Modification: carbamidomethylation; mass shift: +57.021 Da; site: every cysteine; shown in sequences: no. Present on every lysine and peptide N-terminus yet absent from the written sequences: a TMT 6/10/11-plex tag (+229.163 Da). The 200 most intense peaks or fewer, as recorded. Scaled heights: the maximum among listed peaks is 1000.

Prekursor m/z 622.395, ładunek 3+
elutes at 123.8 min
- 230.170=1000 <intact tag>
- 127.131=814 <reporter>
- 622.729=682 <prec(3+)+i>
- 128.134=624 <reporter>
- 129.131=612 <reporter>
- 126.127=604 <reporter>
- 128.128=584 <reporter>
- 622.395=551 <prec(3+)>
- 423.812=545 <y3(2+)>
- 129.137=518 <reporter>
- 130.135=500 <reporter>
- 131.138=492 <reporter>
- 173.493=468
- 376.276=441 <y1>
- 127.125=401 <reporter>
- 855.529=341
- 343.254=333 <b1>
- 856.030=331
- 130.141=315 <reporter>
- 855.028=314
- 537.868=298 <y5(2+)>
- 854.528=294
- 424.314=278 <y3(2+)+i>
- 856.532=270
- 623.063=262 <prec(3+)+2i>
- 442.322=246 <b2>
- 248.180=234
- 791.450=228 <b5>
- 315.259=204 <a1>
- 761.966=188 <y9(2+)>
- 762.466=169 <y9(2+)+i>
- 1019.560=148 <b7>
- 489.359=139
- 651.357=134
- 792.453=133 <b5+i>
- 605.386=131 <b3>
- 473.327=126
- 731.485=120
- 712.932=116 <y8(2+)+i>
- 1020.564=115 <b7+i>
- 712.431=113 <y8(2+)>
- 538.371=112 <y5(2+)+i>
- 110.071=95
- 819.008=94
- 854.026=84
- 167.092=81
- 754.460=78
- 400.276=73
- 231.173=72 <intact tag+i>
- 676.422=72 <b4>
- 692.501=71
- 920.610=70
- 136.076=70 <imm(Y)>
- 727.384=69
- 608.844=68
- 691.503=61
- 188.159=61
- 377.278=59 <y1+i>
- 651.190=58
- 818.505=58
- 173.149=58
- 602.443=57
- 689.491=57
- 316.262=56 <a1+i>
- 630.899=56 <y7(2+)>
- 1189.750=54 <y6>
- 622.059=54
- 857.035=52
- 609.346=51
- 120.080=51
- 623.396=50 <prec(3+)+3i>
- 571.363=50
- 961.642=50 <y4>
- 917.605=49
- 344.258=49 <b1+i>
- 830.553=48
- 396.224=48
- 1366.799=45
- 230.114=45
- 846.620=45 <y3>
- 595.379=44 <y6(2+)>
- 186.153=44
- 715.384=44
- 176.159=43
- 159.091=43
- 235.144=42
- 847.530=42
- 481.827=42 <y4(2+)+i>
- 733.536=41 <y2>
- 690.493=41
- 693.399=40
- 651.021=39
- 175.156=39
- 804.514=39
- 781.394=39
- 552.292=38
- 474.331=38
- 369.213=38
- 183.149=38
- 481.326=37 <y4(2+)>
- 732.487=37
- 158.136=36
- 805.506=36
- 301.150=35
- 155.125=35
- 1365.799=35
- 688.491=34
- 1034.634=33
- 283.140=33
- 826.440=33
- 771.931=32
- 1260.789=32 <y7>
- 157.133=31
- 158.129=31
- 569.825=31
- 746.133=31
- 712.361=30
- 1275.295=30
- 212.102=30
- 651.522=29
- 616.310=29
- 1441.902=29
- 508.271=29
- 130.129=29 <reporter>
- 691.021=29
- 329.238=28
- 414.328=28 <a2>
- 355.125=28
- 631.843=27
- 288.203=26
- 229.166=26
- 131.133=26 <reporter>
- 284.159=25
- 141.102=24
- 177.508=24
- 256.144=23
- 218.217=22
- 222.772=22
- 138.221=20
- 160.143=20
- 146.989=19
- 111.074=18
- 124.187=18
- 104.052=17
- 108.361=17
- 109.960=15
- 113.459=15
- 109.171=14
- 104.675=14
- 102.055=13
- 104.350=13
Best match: IVYADIDLKK
P(correct): 0.99
Modified residues: only the fixed ones
Calculated monoisotopic mass: 1864.1642 Da
Matched intensity: 67%
Backbone bonds with an ion: 9 of 9
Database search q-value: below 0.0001
Observed mass: 1864.163 Da
Order not fixed by the main ion series: none

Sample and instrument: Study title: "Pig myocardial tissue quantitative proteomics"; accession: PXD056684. The sample originates from Sus scrofa domesticus. Recorded for this sample: strain: Large White; material: myocardial tissue. The enzyme used for digestion was trypsin. Tandem mass spectra were obtained on Orbitrap Fusion by means of HCD fragmentation.